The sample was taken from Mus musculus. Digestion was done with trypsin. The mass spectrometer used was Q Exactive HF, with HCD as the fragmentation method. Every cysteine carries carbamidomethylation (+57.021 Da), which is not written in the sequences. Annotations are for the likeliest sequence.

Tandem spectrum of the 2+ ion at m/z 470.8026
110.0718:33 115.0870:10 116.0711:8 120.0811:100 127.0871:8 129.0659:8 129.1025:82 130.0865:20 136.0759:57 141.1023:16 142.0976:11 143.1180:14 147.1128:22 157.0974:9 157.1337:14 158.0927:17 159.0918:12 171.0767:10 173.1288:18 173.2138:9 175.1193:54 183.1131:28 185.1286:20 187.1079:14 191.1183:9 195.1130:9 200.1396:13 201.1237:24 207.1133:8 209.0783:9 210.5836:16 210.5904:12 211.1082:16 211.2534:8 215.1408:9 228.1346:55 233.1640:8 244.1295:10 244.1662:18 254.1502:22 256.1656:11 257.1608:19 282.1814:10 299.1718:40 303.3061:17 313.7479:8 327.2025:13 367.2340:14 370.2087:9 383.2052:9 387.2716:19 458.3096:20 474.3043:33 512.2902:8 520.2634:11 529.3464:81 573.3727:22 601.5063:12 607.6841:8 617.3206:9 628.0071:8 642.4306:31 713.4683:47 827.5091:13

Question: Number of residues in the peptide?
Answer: 9 amino acid residues.

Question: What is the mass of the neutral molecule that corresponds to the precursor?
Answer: 939.591 Da; that is (m/z − 1.00728) times 2.

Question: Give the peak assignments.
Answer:
175.1193	y(1)
387.2716	y(3)
458.3096	y(4)
529.3464	y(5)
642.4306	y(6)
713.4683	y(7)
827.5091	y(8)
228.1346	b(2)
299.1718	b(3)
158.0927	y(1)-NH3
257.1608	y(2)-NH3
211.1082	b(2)-NH3
200.1396	a(2)
256.1656	int(ALA)
327.2025	int(ALAA)
370.2087	int(NALA)

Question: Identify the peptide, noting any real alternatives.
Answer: LNALAAIVR
Reliability: firm, 99%
Next best: n/a

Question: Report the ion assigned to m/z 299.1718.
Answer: Assignment for m/z 299.1718: b(3), i.e. the first 3 residues (LNA), charge 1+.

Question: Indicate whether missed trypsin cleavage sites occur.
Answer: Missed cleavages: none.

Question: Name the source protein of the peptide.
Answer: Dynein, axonemal, heavy chain 6 (Dnah6, E9Q0B6), residues 1354 to 1362.

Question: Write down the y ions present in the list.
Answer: y1, y3, y4, y5, y6, y7 and y8.